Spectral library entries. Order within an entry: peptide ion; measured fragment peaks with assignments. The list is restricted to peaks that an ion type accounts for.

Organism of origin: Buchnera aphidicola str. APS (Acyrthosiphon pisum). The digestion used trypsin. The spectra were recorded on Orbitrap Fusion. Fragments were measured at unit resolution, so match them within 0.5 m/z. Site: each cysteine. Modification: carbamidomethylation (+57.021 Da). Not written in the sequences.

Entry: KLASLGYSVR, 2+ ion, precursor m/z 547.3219
581.36 33 y(5)
694.70 26 y(6)
781.42 30 y(7)
852.55 100 y(8)
853.45 12 y(8)+i
965.69 52 y(9)
ID confidence: very high, 99%